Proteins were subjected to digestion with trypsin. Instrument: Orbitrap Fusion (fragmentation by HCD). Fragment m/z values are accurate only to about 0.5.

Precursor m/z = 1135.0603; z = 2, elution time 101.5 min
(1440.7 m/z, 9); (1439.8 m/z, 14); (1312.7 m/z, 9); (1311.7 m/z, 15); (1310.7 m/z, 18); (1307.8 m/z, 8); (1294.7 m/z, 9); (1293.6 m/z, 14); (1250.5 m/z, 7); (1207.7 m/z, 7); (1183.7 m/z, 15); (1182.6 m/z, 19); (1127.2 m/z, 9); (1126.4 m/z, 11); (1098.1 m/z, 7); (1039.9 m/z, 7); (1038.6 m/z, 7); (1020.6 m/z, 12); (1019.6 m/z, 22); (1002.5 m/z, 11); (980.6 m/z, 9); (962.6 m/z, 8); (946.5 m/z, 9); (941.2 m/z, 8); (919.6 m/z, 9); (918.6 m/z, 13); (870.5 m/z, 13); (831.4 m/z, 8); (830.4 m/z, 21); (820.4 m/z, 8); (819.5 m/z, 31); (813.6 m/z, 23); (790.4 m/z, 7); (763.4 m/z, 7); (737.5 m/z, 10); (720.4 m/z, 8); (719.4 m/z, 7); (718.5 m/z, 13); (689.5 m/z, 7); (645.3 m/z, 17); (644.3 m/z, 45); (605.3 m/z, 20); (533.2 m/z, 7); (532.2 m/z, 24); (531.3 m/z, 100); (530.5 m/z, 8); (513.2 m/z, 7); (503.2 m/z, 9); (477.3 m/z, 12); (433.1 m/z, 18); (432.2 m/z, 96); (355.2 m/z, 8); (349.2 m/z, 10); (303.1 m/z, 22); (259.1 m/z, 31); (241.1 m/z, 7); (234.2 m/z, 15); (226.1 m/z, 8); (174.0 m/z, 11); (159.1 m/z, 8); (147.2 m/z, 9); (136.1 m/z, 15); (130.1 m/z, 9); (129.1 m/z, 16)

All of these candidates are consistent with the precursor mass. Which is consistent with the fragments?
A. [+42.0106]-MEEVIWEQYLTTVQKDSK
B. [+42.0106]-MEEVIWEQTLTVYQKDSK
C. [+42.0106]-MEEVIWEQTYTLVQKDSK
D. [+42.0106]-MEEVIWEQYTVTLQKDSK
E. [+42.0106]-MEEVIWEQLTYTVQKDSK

The peptide is [+42.0106]-MEEVIWEQYTVTLQKDSK (D). Tally of matched b and y ions: 19 for A, 17 for B, 18 for C, 21 for D and 17 for E.

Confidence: almost certain
Annotated peaks:
129.1: y1-H2O
136.1: imm Y
147.2: y1
159.1: imm W
174.0: b1
234.2: y2
303.1: b2
349.2: y3
432.2: b3
433.1: b3 M+1
477.3: y4
503.2: a4
513.2: b4-H2O
531.3: b4
532.2: b4 M+1
605.3: y5
644.3: b5
645.3: b5 M+1
718.5: y6
719.4: y6 M+1
720.4: y12++
813.6: y13++
819.5: y7
820.4: y7 M+1
830.4: b6
831.4: b6 M+1
918.6: y8
919.6: y8 M+1
1019.6: y9
1020.6: y9 M+1
1182.6: y10
1183.7: y10 M+1
1250.5: b9
1310.7: y11
1311.7: y11 M+1
1439.8: y12
1440.7: y12 M+1